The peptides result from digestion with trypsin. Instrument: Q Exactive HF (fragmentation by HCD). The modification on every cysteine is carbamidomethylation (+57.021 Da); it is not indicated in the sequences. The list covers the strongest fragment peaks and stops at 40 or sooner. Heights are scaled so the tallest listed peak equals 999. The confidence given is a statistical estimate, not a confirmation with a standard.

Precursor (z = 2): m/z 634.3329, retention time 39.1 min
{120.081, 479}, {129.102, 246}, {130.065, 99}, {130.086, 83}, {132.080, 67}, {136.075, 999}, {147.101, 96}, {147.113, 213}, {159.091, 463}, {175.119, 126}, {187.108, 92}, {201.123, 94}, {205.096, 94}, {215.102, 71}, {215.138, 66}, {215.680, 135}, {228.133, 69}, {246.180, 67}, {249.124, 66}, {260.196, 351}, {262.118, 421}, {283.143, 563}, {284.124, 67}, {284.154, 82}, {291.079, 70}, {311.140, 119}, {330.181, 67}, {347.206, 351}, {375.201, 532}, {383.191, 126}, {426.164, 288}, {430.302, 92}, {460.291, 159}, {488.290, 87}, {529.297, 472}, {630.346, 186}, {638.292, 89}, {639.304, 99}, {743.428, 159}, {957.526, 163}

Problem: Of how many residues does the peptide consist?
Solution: Residues: 11.

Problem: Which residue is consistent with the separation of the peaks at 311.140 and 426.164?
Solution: Difference 115.024, in line with aspartate (D) (residue mass 115.027).

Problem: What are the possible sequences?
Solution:
#1 YFDVITPGEVK: 0.99

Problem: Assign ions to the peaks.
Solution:
120.08	immonium F
129.10	y1-H2O
130.09	y1-NH3
136.08	immonium Y
147.11	y1
187.11	int DV-CO
215.10	int DV
215.14	int IT
246.18	y2
283.14	a2
284.12	int PGE
311.14	b2
383.19	int PGEV
426.16	b3
529.30	y5
630.35	y6
743.43	y7
957.53	y9